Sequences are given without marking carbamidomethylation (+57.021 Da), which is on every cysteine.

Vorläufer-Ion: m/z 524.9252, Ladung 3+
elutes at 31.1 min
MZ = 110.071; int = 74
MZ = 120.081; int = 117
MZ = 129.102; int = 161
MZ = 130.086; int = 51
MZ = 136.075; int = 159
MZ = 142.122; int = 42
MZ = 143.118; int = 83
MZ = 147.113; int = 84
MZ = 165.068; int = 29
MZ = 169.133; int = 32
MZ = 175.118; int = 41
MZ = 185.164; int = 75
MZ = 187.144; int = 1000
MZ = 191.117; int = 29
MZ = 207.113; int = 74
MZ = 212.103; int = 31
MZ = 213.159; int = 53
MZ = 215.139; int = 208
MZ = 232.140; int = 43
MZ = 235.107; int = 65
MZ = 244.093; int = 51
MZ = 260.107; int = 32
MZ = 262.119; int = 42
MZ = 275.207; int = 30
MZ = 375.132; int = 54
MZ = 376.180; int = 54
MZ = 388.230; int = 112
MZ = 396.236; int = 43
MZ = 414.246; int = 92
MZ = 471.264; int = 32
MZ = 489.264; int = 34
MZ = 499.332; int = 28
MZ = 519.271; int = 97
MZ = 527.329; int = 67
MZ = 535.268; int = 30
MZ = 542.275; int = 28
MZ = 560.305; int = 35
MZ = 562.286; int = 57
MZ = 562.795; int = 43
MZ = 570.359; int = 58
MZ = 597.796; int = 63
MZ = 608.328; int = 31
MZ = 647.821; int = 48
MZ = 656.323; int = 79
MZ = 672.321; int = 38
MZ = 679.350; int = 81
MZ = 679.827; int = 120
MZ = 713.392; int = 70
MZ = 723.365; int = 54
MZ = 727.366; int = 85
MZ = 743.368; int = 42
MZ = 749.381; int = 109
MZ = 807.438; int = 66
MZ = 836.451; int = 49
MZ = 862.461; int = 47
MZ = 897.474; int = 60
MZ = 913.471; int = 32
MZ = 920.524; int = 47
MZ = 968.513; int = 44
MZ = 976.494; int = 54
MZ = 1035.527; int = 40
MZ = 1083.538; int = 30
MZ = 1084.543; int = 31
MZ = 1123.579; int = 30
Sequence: TIM(+15.99)QDAGLAHMGVGR 99%
Modifications: oxidation on M3 | Calculated monoisotopic mass: 1571.7548 Da | Cleavages seen: 10 of 14 | Source protein: Cell division protein FtsZ (ftsZ, E6MGC4) | Taxon: Pseudoramibacter alactolyticus | Order taken from the database: T1-I2, M3-Q4, G7-L8, G12-V13
Matched peaks:
  110.071 immonium H
  175.118 y1
  187.144 a2
  215.139 b2
  232.140 y2
  244.093 int. QD
  388.230 y4
  519.271 y5
  542.275 y11 2+
  597.796 y12-NH3 2+
  647.821 y13-CH4SO 2+
  656.323 y6
  679.827 y13 2+
  727.366 y7
  897.474 y9
  968.513 y10
  1083.538 y11
  1084.543 y11 isotope

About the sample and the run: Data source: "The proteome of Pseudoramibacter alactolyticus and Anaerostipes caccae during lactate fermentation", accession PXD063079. Organisms in this study: Anaerostipes caccae and Pseudoramibacter alactolyticus. Recorded for this sample: material: cells; time: mid-exponential phase. Protein digestion was performed with trypsin. Spectra from Q Exactive, fragmentation method HCD.